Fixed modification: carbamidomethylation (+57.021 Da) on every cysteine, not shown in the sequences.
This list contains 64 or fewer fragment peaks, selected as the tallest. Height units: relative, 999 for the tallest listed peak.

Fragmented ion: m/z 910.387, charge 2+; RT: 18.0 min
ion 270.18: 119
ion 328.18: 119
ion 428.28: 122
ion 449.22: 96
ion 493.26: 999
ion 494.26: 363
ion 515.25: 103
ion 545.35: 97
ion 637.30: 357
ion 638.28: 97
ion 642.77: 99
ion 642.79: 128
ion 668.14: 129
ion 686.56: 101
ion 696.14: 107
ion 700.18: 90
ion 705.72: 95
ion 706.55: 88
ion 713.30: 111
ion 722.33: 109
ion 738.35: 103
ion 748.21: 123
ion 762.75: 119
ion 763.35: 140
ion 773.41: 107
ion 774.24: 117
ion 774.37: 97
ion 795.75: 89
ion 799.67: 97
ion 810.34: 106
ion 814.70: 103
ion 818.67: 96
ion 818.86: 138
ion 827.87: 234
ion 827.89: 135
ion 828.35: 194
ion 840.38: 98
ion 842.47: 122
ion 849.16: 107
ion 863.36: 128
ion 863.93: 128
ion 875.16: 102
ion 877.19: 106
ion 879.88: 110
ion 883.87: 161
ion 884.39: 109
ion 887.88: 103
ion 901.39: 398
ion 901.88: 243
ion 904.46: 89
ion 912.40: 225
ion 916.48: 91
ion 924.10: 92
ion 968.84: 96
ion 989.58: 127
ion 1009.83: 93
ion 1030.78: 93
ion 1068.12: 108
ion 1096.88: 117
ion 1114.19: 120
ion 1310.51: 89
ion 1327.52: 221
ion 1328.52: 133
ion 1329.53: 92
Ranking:
- ANGGHGVEGSDTTGSPTEF (prob. 0.99)
Formula: C74H110N22O32 | Cleavages seen: 5 of 18 | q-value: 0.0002 | Order not fixed by the main ion series: N2-E8, G9-T12, G14-S15, P16-F19
Fragment ions:
- 493.26: y4+
- 637.30: y6+
- 638.28: y6+ isotope
- 722.33: b8+
- 738.35: y7+
- 875.16: y18++
- 901.39: prec-H2O++
- 1310.51: b15-NH3+
- 1327.52: b15+
- 1328.52: b15+ isotope

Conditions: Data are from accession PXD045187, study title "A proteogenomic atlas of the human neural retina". Sampled organism(s): Homo sapiens. Experimental condition: material: neural retina; clinical group: healthy (no visual impairment). The peptides come from proteins digested with chymotrypsin. Spectra were acquired on timsTOF Pro 2. Fragment m/z values are accurate only to about 0.5.